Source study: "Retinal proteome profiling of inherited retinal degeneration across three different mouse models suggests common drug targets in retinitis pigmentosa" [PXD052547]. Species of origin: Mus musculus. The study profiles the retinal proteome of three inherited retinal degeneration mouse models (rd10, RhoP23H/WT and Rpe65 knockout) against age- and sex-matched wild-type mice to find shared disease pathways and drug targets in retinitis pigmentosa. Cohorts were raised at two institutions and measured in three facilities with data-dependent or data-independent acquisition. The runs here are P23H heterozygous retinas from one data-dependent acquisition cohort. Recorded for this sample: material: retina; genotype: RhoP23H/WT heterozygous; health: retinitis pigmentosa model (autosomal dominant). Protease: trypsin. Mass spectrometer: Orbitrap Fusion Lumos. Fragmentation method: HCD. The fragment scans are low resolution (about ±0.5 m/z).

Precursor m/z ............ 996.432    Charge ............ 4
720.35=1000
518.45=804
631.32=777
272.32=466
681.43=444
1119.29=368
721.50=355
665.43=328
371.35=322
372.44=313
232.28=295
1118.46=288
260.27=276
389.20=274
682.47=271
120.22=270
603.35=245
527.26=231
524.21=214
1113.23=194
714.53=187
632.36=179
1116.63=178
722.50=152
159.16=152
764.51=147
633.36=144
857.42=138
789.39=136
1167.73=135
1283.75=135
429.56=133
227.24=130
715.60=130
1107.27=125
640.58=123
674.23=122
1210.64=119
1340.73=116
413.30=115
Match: C[Carbamidomethyl]VEELPEWNFDGSSTFQSEGSNSDM[Oxidation]YLHPVAMFR, highly likely
Chemical formula: C173H248N44O59S3 | Monoisotopic mass: 3981.6920 Da | Share of listed intensity explained: 57% | Cleavages seen: 8 of 33 | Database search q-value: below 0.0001 | Source protein: Glutamine synthetase (Glul, P15105) | Location: 53-86 | Measured neutral mass: 3981.699 Da | Residues the ladder does not order: C1-V2, P6-S13, S14-H28, P29-V30, M32-R34
What each peak is: 120.22 F immonium; 159.16 W immonium; 227.24 y3²⁺; 232.28 a2; 260.27 b2; 389.20 b3; 429.56 y7²⁺ or b7²⁺; 518.45 b4; 524.21 y4; 603.35 a5; 631.32 b5; 632.36 b5 isotope; 720.35 y6; 721.50 y6 isotope; 857.42 y7 or b7; 1113.23 b19-H2O²⁺; 1116.63 y19²⁺ or y9-NH3; 1118.46 y29³⁺; 1210.64 y21²⁺